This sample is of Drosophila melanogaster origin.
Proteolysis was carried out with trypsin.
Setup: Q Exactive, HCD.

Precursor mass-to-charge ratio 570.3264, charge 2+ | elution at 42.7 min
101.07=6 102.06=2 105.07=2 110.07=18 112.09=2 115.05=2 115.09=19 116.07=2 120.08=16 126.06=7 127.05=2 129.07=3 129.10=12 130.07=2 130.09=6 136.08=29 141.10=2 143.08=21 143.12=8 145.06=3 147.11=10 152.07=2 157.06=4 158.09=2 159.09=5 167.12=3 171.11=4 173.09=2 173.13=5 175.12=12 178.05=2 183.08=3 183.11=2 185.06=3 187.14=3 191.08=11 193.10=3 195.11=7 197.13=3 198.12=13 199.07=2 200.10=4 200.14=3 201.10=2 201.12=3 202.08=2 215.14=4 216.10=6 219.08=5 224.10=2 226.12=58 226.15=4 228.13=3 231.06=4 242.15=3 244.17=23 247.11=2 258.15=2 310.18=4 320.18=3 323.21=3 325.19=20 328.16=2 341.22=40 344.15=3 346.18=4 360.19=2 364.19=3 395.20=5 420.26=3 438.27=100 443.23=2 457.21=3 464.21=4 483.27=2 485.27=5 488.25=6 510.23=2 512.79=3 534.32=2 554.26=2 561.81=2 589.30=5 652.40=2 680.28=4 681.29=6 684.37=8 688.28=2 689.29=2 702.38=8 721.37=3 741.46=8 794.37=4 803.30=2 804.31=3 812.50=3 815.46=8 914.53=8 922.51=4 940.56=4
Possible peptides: {"PQVYTIPPPK": 0.99}
Modifications: none | Formula: C55H86N12O14 | Error: -0.3 ppm | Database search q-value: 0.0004 | Precursor neutral mass: 1138.638 Da | Peptide ends: one end was not made by the enzyme
Identified fragments: 101.07 Q immonium, 129.10 y1-H2O, 130.09 y1-NH3, 136.08 Y immonium, 147.11 y1, 167.12 int(PP-CO), 187.14 int(TI-CO), 195.11 int(PP), 197.13 int(TI-H2O), 198.12 a2, 200.14 int(QV-CO), 215.14 int(TI), 226.12 b2, 228.13 int(QV), 244.17 y2, 323.21 y3-H2O, 325.19 b3, 341.22 y3, 346.18 int(VYT-H2O), 364.19 int(VYT), 420.26 y4-H2O, 438.27 y4, 488.25 b4, 512.79 y9-H2O^2+, 561.81 precursor-NH3^2+, 589.30 b5, 652.40 y6, 684.37 b6-H2O, 702.38 b6, 815.46 y7, 914.53 y8